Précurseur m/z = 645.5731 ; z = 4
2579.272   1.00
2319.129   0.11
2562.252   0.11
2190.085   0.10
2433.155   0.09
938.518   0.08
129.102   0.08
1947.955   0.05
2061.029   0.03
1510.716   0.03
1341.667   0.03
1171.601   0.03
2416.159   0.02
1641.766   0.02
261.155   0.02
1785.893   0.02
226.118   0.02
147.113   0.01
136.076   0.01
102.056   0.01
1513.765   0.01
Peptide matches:
* GVKRPREDHGRGYFEYIEENK (0.90)
Formula: C113H171N35O35
Calculated monoisotopic mass: 2578.2677 Da
Explained intensity: 87%
Annotated peaks:
  147.113 y1
  261.155 y2
  1641.766 y13
  938.518 b8
  1947.955 b16
  2061.029 b17
  2190.085 b18
  2319.129 b19
  2433.155 b20
  2416.159 b20-NH3
  129.102 a2
  2579.272 precursor
  102.056 imm(E)
  136.076 imm(Y)

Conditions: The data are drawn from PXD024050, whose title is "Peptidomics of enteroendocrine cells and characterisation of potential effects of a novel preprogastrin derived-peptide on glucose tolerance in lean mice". The material is from Mus musculus. A protease was not used on the sample before the peptides were measured. Source instrument: Q Exactive.